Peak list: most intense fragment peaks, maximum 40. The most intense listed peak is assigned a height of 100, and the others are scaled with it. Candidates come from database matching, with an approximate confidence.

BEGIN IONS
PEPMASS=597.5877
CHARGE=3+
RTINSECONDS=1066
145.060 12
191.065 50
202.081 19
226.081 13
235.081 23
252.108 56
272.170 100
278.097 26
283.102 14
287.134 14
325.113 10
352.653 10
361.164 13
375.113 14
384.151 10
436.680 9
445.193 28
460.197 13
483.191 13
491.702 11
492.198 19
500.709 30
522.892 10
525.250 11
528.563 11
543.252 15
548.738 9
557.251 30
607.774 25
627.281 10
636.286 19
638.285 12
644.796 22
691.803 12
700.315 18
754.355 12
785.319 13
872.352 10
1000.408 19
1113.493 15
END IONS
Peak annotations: 191.065 is y2 +GD | 278.097 is y3 +S | 252.108 is b2 +NH | 638.285 is b5 +KEE | 785.319 is b6 +M[Oxidation] | 872.352 is b7 +S | 436.680 is b7²⁺ | 1000.408 is b8 +Q | 500.709 is b8²⁺ | 1113.493 is b9 +L | 557.251 is b9²⁺ | 607.774 is b10²⁺ +T | 636.286 is b11²⁺ +G | 700.315 is b12²⁺ +Q | 375.113 is y4-NH3 | 235.081 is b2-NH3 | 491.702 is b8-H2O²⁺ | 492.198 is b8-NH3²⁺ | 548.738 is b9-NH3²⁺ | 627.281 is b11-H2O²⁺ | 691.803 is b12-NH3²⁺ | 145.060 is int(SG) | 202.081 is int(NS) | 287.134 is int(TGQ)
Putative IDs:
#1 NHKEEM[Oxidation]SQLTGQNSGD: 99%
Monoisotopic mass: 1789.7537 Da | Explained intensity: 61% | Bond coverage: 11 of 15 | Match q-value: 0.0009 | Taxon: Homo sapiens | Observed mass: 1789.741 Da | Stretches of unproven order: N1-H2, K3-E5, G15-D16

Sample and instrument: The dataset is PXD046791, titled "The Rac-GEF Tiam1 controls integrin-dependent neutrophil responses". Taxon: Mus musculus. Digestion of the proteins employed trypsin. Instrument: Orbitrap Fusion Lumos (fragmentation by HCD).